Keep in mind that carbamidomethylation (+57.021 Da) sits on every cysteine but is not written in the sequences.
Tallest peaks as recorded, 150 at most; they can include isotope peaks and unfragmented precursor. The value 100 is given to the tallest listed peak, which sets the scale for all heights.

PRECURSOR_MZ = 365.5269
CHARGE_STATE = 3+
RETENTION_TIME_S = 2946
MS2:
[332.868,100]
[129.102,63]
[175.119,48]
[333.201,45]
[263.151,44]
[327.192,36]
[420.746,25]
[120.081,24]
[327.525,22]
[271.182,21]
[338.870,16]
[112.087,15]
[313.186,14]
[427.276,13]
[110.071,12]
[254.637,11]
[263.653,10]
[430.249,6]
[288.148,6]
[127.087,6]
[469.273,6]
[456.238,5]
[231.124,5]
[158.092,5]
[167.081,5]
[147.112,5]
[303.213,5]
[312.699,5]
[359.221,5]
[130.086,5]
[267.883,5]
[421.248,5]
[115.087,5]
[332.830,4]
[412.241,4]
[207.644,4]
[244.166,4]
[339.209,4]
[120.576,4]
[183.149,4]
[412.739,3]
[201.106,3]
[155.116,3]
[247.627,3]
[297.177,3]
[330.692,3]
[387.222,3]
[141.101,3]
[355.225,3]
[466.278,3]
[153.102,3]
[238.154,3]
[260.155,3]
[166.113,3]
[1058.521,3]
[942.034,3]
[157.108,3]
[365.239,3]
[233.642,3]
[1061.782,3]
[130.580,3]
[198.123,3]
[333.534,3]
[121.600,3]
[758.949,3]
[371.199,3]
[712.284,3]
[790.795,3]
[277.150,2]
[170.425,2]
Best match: RMVS[+79.9663]PLRR
Reliability: 0.99
Other candidates: nothing close
Modifications: phosphorylation on S4; Chemical formula: C42H80N17O13PS; Calculated monoisotopic mass: 1093.5580 Da; Mass error: +0.8 ppm; Bond coverage: 5 of 7; From protein: CREB-regulated transcription coactivator 2 (CRTC2, Q53ET0); Species: Homo sapiens
Marked peaks: Imm-R-NH3 (112.087), y(1)-H2O (157.108), y(1)-NH3 (158.092), y(2)²⁺ (166.113), y(1) (175.119), a(2) (260.155), y(4)²⁺ (271.182), b(5)-H3PO4²⁺ (277.150), b(2) (288.148), prec-H3PO4³⁺ (332.868), prec-H3PO4³⁺ 13C (333.201), prec-H3PO4³⁺ 13C2 (333.534), y(6)-H3PO4²⁺ (355.225), a(3) (359.221), b(3) (387.222), y(7)-H3PO4²⁺ (420.746), y(7)-H3PO4²⁺ 13C (421.248), y(3)-NH3 (427.276), b(4)-H3PO4 (456.238)

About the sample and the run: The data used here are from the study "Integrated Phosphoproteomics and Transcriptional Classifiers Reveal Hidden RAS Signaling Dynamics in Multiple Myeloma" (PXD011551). organism=Homo sapiens. Sample details: health: multiple myeloma; strain: AMO-1; extract: phosphopeptide enrichment (Fe3+-IMAC). The digestion used trypsin. Spectra were recorded on Q Exactive Plus using HCD fragmentation.